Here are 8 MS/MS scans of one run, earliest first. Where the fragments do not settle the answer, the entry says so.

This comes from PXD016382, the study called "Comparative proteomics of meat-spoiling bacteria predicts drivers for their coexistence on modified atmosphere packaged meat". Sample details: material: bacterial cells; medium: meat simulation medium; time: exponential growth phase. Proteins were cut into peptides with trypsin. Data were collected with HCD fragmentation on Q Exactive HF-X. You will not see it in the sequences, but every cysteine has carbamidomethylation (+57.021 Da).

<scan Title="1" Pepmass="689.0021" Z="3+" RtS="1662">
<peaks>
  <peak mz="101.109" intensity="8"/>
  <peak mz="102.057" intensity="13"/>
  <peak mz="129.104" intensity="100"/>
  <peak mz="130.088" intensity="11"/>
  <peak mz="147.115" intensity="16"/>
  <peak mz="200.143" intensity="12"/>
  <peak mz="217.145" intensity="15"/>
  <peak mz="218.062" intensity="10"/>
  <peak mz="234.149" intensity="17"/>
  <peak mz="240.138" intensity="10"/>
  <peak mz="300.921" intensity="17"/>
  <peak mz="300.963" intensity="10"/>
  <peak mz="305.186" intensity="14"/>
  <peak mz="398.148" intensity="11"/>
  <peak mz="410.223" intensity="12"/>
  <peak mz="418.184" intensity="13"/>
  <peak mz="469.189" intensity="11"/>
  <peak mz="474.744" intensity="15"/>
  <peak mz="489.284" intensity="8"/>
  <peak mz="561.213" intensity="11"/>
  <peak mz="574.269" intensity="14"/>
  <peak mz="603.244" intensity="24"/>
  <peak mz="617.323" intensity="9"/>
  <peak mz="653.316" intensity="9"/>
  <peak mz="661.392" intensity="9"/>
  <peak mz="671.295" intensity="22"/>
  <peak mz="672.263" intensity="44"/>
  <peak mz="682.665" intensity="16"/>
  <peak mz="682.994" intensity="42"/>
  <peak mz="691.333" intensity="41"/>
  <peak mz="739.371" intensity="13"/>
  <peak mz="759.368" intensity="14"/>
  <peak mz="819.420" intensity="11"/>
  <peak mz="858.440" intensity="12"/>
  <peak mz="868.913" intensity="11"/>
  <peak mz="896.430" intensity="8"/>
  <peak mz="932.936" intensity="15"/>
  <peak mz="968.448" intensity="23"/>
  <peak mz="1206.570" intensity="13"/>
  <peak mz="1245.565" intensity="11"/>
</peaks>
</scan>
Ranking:
1) KAEEEATVEEEKGAEEASK as its M+1 isotope	almost certain
Calculated monoisotopic mass: 2062.9542 Da
Backbone bonds with an ion: 11 of 18
Order not fixed by the main ion series: A6-T7, G13-E16
Annotated peaks:
a1+: 101.109
imm. E: 102.057
y1-H2O+: 129.104
y1-NH3+: 130.088
y1+: 147.115
b2+: 200.143
y2+: 234.149
y3+: 305.186
y8++: 410.223
y9++: 474.744
y12++: 653.316
precursor-H2O+++: 682.665
precursor-NH3+++: 682.994
y7+: 691.333
y14++: 739.371
b7+: 759.368
y8+: 819.420
b8+: 858.440
y17++: 932.936
y18++: 968.448
y11+: 1206.570
b11+: 1245.565

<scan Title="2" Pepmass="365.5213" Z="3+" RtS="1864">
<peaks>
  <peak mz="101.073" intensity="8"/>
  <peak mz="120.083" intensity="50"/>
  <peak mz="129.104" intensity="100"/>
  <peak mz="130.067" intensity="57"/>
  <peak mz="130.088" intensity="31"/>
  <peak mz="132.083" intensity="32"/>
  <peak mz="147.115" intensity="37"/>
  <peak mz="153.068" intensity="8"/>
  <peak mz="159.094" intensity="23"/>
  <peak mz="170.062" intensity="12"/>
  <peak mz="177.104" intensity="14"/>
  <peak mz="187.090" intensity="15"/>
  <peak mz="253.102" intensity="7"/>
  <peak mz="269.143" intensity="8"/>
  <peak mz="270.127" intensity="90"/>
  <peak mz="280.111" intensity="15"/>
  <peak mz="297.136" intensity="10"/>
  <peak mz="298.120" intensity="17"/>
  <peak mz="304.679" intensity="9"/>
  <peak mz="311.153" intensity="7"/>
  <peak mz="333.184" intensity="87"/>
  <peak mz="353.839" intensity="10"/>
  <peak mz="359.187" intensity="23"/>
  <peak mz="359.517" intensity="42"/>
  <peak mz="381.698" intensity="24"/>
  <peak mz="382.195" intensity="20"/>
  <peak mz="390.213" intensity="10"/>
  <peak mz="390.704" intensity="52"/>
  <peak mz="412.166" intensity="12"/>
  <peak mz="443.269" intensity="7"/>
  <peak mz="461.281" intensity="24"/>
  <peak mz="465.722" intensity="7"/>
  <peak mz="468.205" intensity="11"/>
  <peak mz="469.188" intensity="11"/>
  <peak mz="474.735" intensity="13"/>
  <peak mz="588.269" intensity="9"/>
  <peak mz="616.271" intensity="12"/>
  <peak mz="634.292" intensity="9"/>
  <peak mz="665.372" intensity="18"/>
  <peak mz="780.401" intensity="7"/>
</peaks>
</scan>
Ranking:
1) QWN[Deamidated]GFKGEK	highly likely
Calculated monoisotopic mass: 1093.5193 Da
Error: +20.8 ppm
Backbone bonds with an ion: 6 of 8
Order not fixed by the main ion series: Q1-W2, G7-E8
Annotated peaks:
a1+: 101.073
imm. F: 120.083
y1-H2O+: 129.104
y1-NH3+: 130.088
y1+: 147.115
imm. W: 159.094
b2-H2O+: 297.136
b2-NH3+: 298.120
y5++: 304.679
y3+: 333.184
precursor-H2O+++: 359.517
y7-H2O++: 381.698
y7-NH3++: 382.195
y7++: 390.704
b3-H2O+: 412.166
y4-H2O+: 443.269
y4+: 461.281
b4-H2O+: 469.188
y8-H2O++: 474.735
y6+: 665.372
y7+: 780.401

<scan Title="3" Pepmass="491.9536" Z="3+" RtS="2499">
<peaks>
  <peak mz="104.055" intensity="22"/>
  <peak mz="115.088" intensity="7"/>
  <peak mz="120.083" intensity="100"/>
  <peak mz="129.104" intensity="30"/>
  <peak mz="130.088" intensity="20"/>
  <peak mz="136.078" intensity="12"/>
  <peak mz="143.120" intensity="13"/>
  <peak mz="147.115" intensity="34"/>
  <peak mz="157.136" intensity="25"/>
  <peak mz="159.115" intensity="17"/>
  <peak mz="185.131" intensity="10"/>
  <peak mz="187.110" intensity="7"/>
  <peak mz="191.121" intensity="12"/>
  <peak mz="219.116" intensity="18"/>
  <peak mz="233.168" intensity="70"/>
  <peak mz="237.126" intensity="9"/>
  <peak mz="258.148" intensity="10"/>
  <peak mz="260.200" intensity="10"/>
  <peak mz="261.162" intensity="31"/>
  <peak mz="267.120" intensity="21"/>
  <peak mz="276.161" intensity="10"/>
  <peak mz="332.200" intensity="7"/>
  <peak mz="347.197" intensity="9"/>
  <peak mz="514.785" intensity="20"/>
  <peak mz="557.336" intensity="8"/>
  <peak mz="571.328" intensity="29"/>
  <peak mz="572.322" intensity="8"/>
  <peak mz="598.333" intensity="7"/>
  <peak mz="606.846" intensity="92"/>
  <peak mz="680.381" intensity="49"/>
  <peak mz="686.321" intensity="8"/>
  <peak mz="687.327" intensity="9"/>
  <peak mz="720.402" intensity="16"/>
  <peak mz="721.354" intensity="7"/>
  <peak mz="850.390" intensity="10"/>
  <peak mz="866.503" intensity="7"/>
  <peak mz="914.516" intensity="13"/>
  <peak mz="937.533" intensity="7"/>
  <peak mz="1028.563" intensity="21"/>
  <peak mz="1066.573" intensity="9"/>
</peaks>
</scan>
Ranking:
1) IFALNSNRPLAEK as its M+1 isotope	almost certain
Calculated monoisotopic mass: 1471.8147 Da
Backbone bonds with an ion: 9 of 12
Order not fixed by the main ion series: S6-R8, P9-L10
Annotated peaks:
imm. F: 120.083
y1-H2O+: 129.104
y1-NH3+: 130.088
y1+: 147.115
int AL-CO: 157.136
int AL: 185.131
int FA-CO: 191.121
int FA: 219.116
a2+: 233.168
y2-H2O+: 258.148
b2+: 261.162
y2+: 276.161
b3+: 332.200
y3+: 347.197
y9++: 514.785
y5+: 557.336
y10++: 571.328
y11-NH3++: 598.333
y11++: 606.846
y12++: 680.381
y8+: 914.516
y9+: 1028.563

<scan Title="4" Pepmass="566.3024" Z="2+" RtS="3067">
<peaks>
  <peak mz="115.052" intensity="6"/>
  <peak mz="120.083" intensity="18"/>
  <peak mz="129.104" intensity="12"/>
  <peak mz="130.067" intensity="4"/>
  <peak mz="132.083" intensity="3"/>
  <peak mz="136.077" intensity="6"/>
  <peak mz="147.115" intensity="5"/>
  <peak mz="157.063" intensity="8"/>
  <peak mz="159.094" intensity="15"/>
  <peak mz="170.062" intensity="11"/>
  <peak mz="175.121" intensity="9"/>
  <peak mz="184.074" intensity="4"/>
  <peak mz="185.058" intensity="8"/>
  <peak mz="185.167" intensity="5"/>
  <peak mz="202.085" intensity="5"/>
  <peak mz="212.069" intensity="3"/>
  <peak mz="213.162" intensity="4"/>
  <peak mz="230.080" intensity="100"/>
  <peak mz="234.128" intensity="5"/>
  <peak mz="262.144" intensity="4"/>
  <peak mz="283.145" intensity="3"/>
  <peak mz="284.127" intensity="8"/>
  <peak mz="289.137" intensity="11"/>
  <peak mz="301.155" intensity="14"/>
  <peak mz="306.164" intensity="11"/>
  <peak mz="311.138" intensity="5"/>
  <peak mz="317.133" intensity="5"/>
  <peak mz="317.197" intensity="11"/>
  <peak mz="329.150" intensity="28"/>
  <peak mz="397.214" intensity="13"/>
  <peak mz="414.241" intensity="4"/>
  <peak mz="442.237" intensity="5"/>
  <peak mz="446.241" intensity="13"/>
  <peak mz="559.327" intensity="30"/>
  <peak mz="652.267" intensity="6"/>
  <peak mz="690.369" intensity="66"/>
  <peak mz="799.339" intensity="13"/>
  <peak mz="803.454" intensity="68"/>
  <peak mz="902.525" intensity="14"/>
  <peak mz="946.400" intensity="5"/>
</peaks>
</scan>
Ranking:
1) NN[Deamidated]VLMLEAAR	more likely than not
2) N[Deamidated]NVLMLEAAR	less likely
Annotated peaks (first sequence):
y1+: 175.121
int VL-CO: 185.167
a2+: 202.085
b2-H2O+: 212.069
int VL: 213.162
b2+: 230.080
a3+: 301.155
b3-H2O+: 311.138
y3+: 317.197
b3+: 329.150
a4+: 414.241
b4+: 442.237
y4+: 446.241
y5+: 559.327
y6+: 690.369
y7+: 803.454
y8+: 902.525

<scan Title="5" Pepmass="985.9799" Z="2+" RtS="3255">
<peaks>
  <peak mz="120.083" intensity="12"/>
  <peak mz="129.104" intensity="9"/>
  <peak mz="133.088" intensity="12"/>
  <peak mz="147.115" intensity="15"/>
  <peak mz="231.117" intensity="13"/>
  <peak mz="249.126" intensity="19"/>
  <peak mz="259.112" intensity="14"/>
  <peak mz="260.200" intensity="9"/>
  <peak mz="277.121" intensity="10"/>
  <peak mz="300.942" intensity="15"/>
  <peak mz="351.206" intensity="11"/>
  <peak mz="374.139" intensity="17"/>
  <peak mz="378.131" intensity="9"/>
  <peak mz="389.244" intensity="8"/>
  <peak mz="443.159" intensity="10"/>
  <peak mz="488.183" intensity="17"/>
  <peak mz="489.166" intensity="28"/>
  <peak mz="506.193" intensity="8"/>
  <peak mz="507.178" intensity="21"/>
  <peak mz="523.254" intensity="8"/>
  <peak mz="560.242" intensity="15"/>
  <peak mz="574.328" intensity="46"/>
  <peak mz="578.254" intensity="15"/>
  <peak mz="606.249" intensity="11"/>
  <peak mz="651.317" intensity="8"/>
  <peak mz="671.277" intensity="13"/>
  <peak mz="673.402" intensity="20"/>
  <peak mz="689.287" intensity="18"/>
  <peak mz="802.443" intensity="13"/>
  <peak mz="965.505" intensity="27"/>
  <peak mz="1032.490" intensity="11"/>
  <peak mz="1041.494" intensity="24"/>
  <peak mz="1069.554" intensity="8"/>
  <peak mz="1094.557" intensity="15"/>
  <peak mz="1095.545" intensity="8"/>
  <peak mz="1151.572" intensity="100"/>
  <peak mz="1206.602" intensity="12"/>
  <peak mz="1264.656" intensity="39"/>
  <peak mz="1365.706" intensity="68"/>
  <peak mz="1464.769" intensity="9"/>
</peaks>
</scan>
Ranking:
1) EFN[Deamidated]DVTLGEYEVGQEIK	almost certain
Calculated monoisotopic mass: 1969.9157 Da
Error: +15.0 ppm
Backbone bonds with an ion: 13 of 16
Order not fixed by the main ion series: E1-F2, N3-D4, G13-Q14
Annotated peaks:
imm. F: 120.083
y1-H2O+: 129.104
y1+: 147.115
a2+: 249.126
b2-H2O+: 259.112
y2+: 260.200
b2+: 277.121
b3-H2O+: 374.139
int FN[Deamidated]D: 378.131
y3+: 389.244
b4-H2O+: 489.166
b4+: 507.178
y5+: 574.328
a5+: 578.254
b5+: 606.249
y6+: 673.402
b6-H2O+: 689.287
y7+: 802.443
y8+: 965.505
y9+: 1094.557
y10+: 1151.572
y11+: 1264.656
y12+: 1365.706
y13+: 1464.769

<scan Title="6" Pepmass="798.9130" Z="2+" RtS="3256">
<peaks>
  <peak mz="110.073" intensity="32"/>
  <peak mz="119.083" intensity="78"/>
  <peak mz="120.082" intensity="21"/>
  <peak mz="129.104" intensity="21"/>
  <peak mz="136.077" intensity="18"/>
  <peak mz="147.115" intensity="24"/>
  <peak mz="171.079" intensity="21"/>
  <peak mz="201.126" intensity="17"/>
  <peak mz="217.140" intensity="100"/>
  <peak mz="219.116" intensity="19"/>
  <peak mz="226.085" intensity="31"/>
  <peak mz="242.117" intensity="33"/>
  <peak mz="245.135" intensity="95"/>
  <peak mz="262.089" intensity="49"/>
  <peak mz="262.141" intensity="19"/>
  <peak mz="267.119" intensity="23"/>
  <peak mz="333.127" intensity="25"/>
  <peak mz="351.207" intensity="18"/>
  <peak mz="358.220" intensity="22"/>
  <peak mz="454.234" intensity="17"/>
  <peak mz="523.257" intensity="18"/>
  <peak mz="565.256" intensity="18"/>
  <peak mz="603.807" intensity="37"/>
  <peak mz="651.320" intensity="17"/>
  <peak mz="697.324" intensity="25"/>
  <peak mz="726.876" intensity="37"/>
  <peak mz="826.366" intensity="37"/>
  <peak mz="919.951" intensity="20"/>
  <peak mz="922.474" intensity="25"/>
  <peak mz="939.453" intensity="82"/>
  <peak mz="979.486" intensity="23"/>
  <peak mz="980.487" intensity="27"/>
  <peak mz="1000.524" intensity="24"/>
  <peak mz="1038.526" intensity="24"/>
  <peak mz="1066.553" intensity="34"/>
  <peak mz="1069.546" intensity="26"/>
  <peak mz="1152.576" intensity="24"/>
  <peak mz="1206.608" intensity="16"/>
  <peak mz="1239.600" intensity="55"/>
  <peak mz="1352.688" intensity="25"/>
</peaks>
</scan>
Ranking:
1) MLLSNVLEDQYGSK	almost certain
Calculated monoisotopic mass: 1595.7865 Da
Error: +15.6 ppm
Backbone bonds with an ion: 9 of 13
Order not fixed by the main ion series: M1-L2, D9-Q10, Y11-S13
Annotated peaks:
y1-H2O+: 129.104
imm. Y: 136.077
y1+: 147.115
int LS: 201.126
a2+: 217.140
b2+: 245.135
b3+: 358.220
y4+: 454.234
y6+: 697.324
y7+: 826.366
y8+: 939.453
y9+: 1038.526
y10+: 1152.576
y11+: 1239.600
y12+: 1352.688

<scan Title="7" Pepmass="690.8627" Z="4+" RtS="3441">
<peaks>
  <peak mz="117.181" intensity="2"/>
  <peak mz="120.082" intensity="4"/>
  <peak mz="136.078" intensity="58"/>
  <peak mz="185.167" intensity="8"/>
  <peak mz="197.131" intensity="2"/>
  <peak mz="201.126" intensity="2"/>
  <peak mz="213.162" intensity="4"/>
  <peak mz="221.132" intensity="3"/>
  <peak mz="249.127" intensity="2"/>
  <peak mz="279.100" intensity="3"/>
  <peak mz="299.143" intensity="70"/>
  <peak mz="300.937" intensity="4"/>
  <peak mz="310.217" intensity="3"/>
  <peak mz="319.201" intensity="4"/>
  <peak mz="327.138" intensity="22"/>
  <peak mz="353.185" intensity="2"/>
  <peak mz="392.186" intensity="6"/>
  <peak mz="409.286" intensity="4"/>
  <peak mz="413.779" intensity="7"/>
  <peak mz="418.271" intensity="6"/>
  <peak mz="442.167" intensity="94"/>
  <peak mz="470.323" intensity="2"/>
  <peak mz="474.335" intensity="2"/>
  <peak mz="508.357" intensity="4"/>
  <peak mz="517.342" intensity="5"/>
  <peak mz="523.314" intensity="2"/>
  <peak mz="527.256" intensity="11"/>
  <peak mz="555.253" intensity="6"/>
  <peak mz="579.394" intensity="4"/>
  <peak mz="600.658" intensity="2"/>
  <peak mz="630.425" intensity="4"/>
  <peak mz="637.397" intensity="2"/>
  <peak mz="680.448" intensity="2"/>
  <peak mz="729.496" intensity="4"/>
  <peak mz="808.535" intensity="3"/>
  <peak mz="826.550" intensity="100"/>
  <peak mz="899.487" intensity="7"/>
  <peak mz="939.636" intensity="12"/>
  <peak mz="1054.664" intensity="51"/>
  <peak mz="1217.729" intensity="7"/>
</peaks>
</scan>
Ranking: not identified

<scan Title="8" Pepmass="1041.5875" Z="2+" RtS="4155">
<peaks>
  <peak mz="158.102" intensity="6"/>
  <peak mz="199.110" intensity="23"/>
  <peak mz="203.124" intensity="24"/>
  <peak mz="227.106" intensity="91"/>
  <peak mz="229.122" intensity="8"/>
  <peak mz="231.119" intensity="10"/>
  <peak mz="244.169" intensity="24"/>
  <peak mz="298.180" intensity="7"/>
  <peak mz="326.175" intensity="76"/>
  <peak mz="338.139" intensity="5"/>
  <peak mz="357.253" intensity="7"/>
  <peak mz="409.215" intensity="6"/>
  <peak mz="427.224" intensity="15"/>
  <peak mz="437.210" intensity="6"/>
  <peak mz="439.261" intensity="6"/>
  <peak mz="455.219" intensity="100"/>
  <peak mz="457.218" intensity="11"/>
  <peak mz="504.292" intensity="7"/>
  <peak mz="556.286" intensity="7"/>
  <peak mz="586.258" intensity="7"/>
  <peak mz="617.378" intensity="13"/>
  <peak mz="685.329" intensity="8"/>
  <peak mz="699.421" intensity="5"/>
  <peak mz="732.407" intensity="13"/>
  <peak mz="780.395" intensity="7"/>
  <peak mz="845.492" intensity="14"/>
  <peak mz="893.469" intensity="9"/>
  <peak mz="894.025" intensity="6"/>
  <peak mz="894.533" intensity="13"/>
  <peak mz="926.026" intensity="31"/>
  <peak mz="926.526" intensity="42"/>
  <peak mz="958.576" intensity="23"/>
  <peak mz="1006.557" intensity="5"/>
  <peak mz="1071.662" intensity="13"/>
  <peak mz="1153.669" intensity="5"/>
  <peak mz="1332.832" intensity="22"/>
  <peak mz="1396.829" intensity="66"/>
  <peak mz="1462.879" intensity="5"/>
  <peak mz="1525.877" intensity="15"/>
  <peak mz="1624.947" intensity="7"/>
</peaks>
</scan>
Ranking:
1) MVPEVEPDLIILDLM[Oxidation]LPK as its M+1 isotope	almost certain
Calculated monoisotopic mass: 2080.1200 Da
Backbone bonds with an ion: 12 of 17
Order not fixed by the main ion series: M1-V2, P3-E4, P7-L9, P17-K18
Annotated peaks:
a2+: 203.124
b2+: 231.119
y2+: 244.169
int VPE: 326.175
y3+: 357.253
int PDLI: 439.261
int PEVE: 455.219
b4+: 457.218
y4+: 504.292
b5+: 556.286
y5+: 617.378
b6+: 685.329
y6+: 732.407
y7+: 845.492
y16-CH4SO++: 894.025
y16-CH4SO++ M+1: 894.533
y16++: 926.026
y16++ M+1: 926.526
y8+: 958.576
y9+: 1071.662
y12-CH4SO+: 1332.832
y12+: 1396.829
y13+: 1525.877
y14+: 1624.947